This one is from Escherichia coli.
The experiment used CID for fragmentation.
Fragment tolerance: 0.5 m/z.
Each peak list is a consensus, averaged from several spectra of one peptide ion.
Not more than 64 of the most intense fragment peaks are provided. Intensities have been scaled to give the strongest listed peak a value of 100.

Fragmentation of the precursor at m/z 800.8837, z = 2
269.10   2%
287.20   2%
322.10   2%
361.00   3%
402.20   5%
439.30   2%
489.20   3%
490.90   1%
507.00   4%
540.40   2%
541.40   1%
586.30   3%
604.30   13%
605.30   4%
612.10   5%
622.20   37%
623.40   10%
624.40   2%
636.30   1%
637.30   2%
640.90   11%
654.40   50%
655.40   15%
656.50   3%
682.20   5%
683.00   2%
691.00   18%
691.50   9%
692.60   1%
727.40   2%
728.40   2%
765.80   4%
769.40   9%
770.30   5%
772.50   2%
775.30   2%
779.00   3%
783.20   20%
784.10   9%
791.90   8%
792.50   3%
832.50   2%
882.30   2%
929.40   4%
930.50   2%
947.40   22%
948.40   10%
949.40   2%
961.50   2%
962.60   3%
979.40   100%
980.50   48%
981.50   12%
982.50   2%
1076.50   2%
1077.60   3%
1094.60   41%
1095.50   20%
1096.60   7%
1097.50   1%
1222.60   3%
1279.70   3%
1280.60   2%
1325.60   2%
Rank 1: GYTGKDPLDNTYTR - confident, 99%
Modified residues: none; Molecular formula: C69H105N19O25; From protein: Periplasmic oligopeptide-binding protein OppA (oppA, P23843); Location: 523-536; Order taken from the database: P7-L8, T13-R14
Fragment assignments:
  322.10 b3
  439.30 y3
  489.20 b5-H2O
  540.40 y4
  604.30 b6-H2O
  612.10 y10++
  622.20 b6
  637.30 y5-NH3
  654.40 y5
  655.40 y5 isotope
  691.00 y12++
  769.40 y6
  770.30 y6 isotope
  772.50 y13++
  791.90 prec-H2O++
  832.50 b8
  929.40 b9-H2O
  947.40 b9
  948.40 b9 isotope
  961.50 y8-H2O
  962.60 y8-NH3
  979.40 y8
  980.50 y8 isotope
  1076.50 y9-H2O
  1077.60 y9-NH3
  1094.60 y9
  1095.50 y9 isotope
  1222.60 y10
  1279.70 y11
  1280.60 y11 isotope
  1325.60 b12